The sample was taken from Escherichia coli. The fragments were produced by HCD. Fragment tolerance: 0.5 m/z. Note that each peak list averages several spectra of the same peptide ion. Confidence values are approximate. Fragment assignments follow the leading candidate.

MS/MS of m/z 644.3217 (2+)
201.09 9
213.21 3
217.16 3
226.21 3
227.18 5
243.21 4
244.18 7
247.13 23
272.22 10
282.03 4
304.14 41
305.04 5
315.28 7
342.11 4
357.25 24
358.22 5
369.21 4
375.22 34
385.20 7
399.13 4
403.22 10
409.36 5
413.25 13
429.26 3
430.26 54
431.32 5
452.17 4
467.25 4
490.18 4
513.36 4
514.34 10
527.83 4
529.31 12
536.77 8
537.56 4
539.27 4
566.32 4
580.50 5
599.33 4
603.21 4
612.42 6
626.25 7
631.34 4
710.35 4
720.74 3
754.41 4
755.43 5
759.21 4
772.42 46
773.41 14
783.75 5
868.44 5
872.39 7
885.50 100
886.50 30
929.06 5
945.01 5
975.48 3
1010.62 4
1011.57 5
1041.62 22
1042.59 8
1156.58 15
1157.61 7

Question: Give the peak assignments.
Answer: y(4) at 430.26, y(5) at 529.31, y(7) at 772.42, y(8) at 885.50, y(10) at 1041.62, y(11) at 1156.58, b(2) at 247.13, b(3) at 304.14, b(4) at 403.22, y(3)-H2O at 315.28, y(4)-NH3 at 413.25, y(7)-H2O at 754.41, y(7)-NH3 at 755.43, y(8)-NH3 at 868.44, b(4)-H2O at 385.20, a(4) at 375.22, y(4) 13C at 431.32, y(7) 13C at 773.41, y(8) 13C at 886.50, y(11) 13C at 1157.61

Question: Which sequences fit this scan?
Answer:
- MDGVLENVPSAR - 0.99

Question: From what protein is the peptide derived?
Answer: Uracil phosphoribosyltransferase (upp, P0A8F0), residues 84 to 95.

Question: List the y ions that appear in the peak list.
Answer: y4, y5, y7, y8, y10 and y11.

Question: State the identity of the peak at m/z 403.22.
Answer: Peak m/z 403.22 -> b(4): the first 4 residues (MDGV), charge 1+.

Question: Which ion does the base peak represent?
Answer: The peak at m/z 885.50 is y(8): the last 8 residues (LENVPSAR), charge 1+.